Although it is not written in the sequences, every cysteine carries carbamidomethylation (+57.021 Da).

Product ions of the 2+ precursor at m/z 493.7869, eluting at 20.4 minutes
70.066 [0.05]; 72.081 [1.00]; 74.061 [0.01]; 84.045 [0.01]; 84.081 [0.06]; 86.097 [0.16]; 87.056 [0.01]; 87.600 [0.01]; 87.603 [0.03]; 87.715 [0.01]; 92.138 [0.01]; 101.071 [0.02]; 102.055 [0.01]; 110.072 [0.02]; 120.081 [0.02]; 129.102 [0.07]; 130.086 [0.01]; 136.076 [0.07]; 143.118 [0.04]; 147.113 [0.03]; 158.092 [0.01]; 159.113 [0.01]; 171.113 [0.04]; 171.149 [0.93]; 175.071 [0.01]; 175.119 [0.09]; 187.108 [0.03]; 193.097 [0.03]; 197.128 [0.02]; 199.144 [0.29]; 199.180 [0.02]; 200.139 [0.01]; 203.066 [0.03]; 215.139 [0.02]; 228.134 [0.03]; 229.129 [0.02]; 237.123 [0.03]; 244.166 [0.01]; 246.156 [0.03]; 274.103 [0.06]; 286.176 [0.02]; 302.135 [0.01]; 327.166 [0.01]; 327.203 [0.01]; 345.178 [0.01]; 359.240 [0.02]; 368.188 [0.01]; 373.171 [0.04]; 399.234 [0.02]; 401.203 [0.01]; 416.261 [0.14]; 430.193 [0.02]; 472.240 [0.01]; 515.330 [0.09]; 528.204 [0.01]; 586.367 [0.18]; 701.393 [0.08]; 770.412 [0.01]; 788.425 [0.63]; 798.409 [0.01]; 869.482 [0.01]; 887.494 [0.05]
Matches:
1. VVSDAVGIAR - 99%
PTMs: none
Elemental formula: C42H75N13O14
Mass error: +3.6 ppm
Cleavages seen: 9 of 9
Protein: LmbIH (COPRO5265_0061, B5Y6N6)
Residues: 66-75
Measured neutral mass: 985.559 Da
Stretches of unproven order: none
Assigned peaks: 72.081 (Imm-V), 86.097 (Imm-L/I), 143.118 (int AV-CO), 158.092 (y1-NH3+), 159.113 (int VS-CO), 171.113 (int AV), 171.149 (a2+), 175.071 (int SD-CO), 175.119 (y1+), 187.108 (int VS), 199.144 (b2+), 203.066 (int SD), 228.134 (int AVG), 229.129 (y2-NH3+), 246.156 (y2+), 274.103 (int SDA), 286.176 (b3+), 302.135 (int VSD), 359.240 (y3+), 373.171 (int VSDA), 399.234 (y4-NH3+), 401.203 (b4+), 416.261 (y4+), 472.240 (b5+), 515.330 (y5+), 586.367 (y6+), 701.393 (y7+), 770.412 (y8-H2O+), 788.425 (y8+), 869.482 (y9-H2O+), 887.494 (y9+)

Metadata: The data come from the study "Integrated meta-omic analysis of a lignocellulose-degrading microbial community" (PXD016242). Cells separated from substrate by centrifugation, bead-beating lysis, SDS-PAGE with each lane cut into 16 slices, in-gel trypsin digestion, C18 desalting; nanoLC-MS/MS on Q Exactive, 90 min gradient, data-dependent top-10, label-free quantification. Experimental condition: organism: SEM1b microbial consortium (Ruminiclostridium thermocellum, Coprothermobacter proteolyticus, Methanothermobacter thermautotrophicus and others); material: cells from culture; medium: spruce cellulose medium; time: 23 h. The digestion used trypsin. Fragment spectra were generated by HCD and measured on Q Exactive.